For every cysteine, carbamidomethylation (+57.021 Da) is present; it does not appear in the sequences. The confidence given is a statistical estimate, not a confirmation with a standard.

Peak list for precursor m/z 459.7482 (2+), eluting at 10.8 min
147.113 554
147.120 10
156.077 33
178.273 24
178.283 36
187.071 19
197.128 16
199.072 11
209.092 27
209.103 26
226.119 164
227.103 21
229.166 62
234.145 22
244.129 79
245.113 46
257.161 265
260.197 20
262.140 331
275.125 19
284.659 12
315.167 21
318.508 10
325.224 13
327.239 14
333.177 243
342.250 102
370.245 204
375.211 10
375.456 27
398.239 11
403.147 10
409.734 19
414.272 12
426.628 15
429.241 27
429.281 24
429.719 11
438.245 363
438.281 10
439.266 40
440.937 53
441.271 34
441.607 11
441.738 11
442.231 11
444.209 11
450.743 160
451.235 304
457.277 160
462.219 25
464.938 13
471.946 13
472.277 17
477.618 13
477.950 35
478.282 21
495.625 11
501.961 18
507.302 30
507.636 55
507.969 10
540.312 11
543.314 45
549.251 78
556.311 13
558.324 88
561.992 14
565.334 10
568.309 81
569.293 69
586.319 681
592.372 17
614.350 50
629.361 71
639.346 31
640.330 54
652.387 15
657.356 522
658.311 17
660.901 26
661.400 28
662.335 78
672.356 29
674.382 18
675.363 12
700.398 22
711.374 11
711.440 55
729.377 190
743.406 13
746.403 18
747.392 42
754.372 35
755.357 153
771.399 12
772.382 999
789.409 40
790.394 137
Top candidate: not identified

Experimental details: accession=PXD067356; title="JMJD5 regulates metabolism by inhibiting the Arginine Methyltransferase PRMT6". The study covers Homo sapiens and Mus musculus. Recorded for this sample: genotype: JMJD5 catalytically dead mutant. The protease here was trypsin. Measured on Orbitrap Fusion Lumos (HCD).